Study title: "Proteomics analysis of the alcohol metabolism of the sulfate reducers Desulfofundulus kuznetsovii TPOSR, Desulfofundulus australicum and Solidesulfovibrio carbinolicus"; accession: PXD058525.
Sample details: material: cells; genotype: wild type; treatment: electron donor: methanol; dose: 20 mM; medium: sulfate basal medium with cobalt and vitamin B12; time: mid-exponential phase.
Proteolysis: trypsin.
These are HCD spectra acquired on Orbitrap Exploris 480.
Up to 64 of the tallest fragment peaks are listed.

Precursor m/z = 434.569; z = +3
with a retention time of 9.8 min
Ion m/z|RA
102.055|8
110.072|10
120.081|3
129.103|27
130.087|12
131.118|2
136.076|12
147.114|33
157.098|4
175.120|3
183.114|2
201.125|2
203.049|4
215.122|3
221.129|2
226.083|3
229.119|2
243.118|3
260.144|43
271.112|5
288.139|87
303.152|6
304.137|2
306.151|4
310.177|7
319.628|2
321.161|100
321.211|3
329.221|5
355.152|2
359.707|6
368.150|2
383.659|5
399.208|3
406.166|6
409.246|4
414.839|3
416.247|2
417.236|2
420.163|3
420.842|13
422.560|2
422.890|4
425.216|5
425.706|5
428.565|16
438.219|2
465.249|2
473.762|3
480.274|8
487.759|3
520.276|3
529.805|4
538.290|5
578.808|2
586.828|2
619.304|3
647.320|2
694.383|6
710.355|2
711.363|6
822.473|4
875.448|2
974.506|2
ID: ENVHKGVEVYK
Reliability: almost certain
Next best: n/a
Mods: none
Molecular formula: C58H92N16O18
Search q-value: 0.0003
Peptide ends: one end was not made by the enzyme
Assigned peaks:
mz,ion
147.114,y1+
310.177,y2+
409.246,y3+
538.290,y4+
694.383,y6+
822.473,y7+
480.274,y8++
529.805,y9++
586.828,y10++
129.103,y1-H2O+
130.087,y1-NH3+
520.276,y4-H2O+
226.083,b2-H2O+
875.448,b8-H2O+
974.506,b9-H2O+
487.759,b9-H2O++
102.055,a1+
428.565,parent-H2O+++
110.072,imm. H
136.076,imm. Y